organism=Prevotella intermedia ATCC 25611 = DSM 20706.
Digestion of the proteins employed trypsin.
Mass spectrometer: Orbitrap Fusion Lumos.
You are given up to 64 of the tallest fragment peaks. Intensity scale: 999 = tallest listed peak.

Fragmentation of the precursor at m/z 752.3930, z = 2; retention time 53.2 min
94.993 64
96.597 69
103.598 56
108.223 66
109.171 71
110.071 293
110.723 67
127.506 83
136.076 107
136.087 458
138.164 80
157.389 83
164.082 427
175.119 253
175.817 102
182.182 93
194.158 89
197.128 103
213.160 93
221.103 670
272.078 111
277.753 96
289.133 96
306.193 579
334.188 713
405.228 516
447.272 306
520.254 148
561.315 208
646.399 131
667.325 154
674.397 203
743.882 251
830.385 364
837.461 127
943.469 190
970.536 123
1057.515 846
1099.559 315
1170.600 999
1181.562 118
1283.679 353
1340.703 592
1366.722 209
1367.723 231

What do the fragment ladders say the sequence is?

Precursor m/z 752.3930, charge 2+, neutral mass 1502.771 Da.

The y ions, taken from the C-terminus, build up from water plus a proton (19.018):
y1 175.119: +156.101 = R
y3 405.228: +230.109 = maybe E + T, or M + V; order not shown
y4 520.254: +115.026 = D
y5 667.325: +147.071 = F
y6 830.385: +163.060 = Y
y7 943.469: +113.084 = L/I
y8 1057.515: +114.046 = N
y9 1170.600: +113.085 = L/I
y10 1283.679: +113.079 = L/I
y11 1340.703: +57.024 = G
From the final y ion to the full peptide (MH+): 163.08 = perhaps Y

Series: b; read from: N-terminus; start: a proton (1.007):
b1 164.082: +163.075 = perhaps Y
b2 221.103: +57.021 = G
b3 334.188: +113.085 = L/I
b4 447.272: +113.084 = L/I
b5 561.315: +114.043 = N
b6 674.397: +113.082 = L/I
b7 837.461: +163.064 = Y
b9 1099.559: +262.098 = maybe D + F, or M + M; order not shown
Delta mass, final b ion to full peptide (MH+ minus water): 386.21 = an unresolved gap

From these steps alone: [gap 163.075]GLLNLYFD[gap 230.109]R. Each L may be isoleucine.

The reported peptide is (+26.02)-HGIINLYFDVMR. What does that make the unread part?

- (+26.02)-H: calculated 163.075, observed 163.075
- VM: calculated 230.109, observed 230.109
Peptide mass: 1502.770 Da (calculated).

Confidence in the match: probable
Interpreted peaks: y1 = 175.119 | y3 = 405.228 | y4 = 520.254 | y5 = 667.325 | y6 = 830.385 | y7 = 943.469 | y8 = 1057.515 | y9 = 1170.600 | y10 = 1283.679 | y11 = 1340.703 | b1 = 164.082 | b2 = 221.103 | b3 = 334.188 | b4 = 447.272 | b5 = 561.315 | b6 = 674.397 | b7 = 837.461 | b9 = 1099.559 | y2-NH3 = 289.133 | a1 = 136.087 | a3 = 306.193 | a6 = 646.399 | precursor-NH3++ = 743.882 | Imm-H = 110.071 | Imm-Y = 136.076